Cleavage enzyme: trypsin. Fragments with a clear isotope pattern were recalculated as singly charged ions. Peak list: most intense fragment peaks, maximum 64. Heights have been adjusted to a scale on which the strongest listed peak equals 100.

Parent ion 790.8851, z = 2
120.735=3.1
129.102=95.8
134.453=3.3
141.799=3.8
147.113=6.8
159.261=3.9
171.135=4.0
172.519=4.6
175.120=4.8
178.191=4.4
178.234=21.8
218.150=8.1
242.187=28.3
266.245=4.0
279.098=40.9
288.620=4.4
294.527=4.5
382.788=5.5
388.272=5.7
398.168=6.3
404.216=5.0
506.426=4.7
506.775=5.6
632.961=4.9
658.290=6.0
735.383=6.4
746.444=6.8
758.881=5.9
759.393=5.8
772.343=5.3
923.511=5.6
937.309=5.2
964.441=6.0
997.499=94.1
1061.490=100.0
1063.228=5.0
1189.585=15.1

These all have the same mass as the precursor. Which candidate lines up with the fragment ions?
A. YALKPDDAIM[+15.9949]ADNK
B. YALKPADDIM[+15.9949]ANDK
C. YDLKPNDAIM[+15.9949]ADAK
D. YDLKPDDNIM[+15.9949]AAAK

C.

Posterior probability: 99%
Identified fragments:
ion	m/z
y1-H2O	129.102
y1	147.113
y2	218.150
b2	279.098
PNDA internal	398.168
y4	404.216
PNDAIM[+15.9949] internal	658.290
y7	735.383
precursor-CH4SO(2+)	758.881
y9	964.441
y10-CH4SO	997.499
y10	1061.490
y11	1189.585